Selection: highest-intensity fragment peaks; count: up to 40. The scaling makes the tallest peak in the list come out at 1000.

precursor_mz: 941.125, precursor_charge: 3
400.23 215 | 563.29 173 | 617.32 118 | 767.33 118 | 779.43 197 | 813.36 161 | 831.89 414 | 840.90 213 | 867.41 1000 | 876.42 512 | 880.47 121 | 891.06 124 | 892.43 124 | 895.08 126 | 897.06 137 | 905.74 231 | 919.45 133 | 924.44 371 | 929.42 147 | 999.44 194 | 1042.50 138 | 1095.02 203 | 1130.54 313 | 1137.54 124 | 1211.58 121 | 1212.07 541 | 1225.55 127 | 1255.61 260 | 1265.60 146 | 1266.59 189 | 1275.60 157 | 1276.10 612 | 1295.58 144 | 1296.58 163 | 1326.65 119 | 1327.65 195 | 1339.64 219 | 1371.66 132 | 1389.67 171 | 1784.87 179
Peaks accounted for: 400.23 [y3+] | 563.29 [y4+] | 929.42 [b8+] | 1042.50 [b9+] | 1255.61 [b11+] | 1326.65 [b12+]
Suggested sequence: QIVSQDEELNVASAEAVFQEAYQPR
Certainty: good
PTMs: none
Formula: C122H189N33O44
Theoretical neutral mass: 2820.3566 Da
Intensity explained: 12%
Bond coverage: 6 of 24
Protein match: Protein TASOR 2 (Tasor2, Q5DTT3)
Taxon: Mus musculus
Neutral mass: 2820.353 Da

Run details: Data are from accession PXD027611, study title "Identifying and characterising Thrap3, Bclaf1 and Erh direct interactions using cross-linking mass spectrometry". The biological material was derived from Mus musculus. The sample: strain: mouse embryonic stem cells; material: nuclear extract; treatment: DSSO cross-linking; extract: anti-ARID1A immunoprecipitation, high-pH reversed-phase fractionated. The protease here was trypsin. The mass spectrometer used was Orbitrap Fusion Lumos, with CID as the fragmentation method.